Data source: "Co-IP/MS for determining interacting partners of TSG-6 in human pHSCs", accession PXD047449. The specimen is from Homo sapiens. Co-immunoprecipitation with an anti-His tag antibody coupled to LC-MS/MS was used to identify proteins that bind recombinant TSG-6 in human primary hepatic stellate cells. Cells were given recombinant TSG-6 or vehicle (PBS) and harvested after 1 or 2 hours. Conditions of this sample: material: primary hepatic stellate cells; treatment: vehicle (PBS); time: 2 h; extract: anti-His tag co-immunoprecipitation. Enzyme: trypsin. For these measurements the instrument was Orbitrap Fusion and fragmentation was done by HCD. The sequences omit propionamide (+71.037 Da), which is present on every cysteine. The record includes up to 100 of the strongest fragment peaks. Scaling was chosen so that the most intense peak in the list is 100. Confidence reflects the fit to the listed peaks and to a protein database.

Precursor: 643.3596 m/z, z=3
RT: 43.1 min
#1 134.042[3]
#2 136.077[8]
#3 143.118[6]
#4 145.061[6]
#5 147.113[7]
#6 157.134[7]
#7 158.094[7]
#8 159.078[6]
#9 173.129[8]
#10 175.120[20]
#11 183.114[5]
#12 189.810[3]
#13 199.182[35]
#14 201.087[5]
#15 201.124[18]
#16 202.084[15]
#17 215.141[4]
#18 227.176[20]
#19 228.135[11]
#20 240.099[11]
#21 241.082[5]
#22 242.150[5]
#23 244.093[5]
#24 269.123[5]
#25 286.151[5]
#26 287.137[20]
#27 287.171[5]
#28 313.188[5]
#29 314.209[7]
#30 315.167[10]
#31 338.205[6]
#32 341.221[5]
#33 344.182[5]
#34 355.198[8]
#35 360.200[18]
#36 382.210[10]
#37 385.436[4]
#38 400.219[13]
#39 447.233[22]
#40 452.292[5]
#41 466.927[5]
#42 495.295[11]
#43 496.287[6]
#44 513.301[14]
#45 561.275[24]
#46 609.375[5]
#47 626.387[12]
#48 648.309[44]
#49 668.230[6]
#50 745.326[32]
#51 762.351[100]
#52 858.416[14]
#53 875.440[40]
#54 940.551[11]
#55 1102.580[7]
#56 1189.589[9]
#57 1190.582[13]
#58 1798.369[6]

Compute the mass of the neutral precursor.
With 1.00728 as the proton mass, (m/z − 1.00728) × 3 = 1927.057 Da.

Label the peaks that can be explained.
internal SG 145.061, y1-NH3 158.094, internal SA 159.078, internal LS-CO 173.129, y1 175.120, internal LS-H2O 183.114, a2 199.182, internal LS 201.124, internal NS 202.084, b2 227.176, internal IN 228.135, internal QL 242.150, internal SAQ-H2O 269.123, y2-NH3 286.151, internal SAQ 287.137, internal AQL 313.188, b3 314.209, internal INS 315.167, internal LIN 341.221, y3 360.200, internal LSAQ 400.219, y4 447.233, b5-H2O 495.295, b5 513.301, y5 561.275, b6 626.387, y6 648.309, y7-NH3 745.326, y7 762.351, y8-NH3 858.416, y8 875.440, b10 940.551, y12 1189.589, y12 13C 1190.582

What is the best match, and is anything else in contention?
1. LLSAQLLSGGLINSNSGQR - secure